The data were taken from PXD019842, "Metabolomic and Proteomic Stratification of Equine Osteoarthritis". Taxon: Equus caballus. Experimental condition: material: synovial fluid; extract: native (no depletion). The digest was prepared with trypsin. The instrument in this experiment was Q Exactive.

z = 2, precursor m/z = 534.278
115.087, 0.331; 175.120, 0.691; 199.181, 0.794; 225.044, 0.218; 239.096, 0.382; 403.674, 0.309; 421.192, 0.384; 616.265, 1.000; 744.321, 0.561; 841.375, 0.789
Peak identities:
175.120	y1 +R
616.265	y5
744.321	y6 +Q
841.375	y7 +P
421.192	y7++
199.181	a2
Likeliest peptide: IIPQGSC[Carbamidomethyl]HR
ID confidence: firm, 99%
Runners-up: n/a
Molecular formula: C44H74N16O13S
Calculated mass: 1066.5342 Da
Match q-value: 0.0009
Protein match: Cartilage intermediate layer protein (CILP, F7C2J3)
Species: Equus caballus
Observed mass: 1066.541 Da
Order taken from the database: G5-H8